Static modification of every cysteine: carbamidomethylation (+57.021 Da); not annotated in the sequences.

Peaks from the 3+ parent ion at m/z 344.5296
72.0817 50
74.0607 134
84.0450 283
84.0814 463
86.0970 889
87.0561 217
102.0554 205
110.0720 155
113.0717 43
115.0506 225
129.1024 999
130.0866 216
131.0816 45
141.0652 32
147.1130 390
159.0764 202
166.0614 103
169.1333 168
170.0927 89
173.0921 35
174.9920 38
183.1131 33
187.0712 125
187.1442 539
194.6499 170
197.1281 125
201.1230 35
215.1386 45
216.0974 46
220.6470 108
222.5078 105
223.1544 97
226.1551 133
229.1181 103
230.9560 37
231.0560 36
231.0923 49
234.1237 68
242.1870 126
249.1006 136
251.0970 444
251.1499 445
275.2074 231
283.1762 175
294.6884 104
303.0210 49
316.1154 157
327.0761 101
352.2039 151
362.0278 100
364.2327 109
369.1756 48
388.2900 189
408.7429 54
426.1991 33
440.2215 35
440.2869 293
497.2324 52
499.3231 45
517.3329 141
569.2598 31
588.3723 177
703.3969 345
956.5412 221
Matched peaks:
147.1130: y1+ +K
74.0607: y1++
275.2074: y2+ +K
388.2900: y3+ +I
194.6499: y3++
517.3329: y4+ +E
588.3723: y5+ +A
294.6884: y5++
703.3969: y6+ +D
352.2039: y6++
408.7429: y7++ +L
115.0506: b2+ +GG
216.0974: b3+ +T
129.1024: y1-H2O+
130.0866: y1-NH3+
499.3231: y4-H2O+
956.5412: y9-H2O+
426.1991: b5-H2O+
497.2324: b6-H2O+
87.0561: a2+
316.1154: internal DAE
84.0450: imm. E-H2O
84.0814: imm. K-NH3
86.0970: imm. L/I
102.0554: imm. E
Assignment: GGTLDAEIKK
Match confidence: 99%
Modifications: none; Theoretical neutral mass: 1030.5659 Da; Error: +1.1 ppm; Share of listed intensity explained: 57%; Bonds covered: 8 of 9; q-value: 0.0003; Order not shown by the fragments: none

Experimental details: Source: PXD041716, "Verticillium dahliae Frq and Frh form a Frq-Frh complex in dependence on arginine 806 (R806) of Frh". The origin of the sample is Verticillium dahliae JR2. Experimental condition: strain: JR2; material: mycelium; medium: simulated xylem medium; time: 2 days; extract: GFP pull-down eluate. The sample was digested using trypsin. MS instrument: Q Exactive HF. Where isotope peaks gave a fragment's charge, it was converted to its singly charged m/z.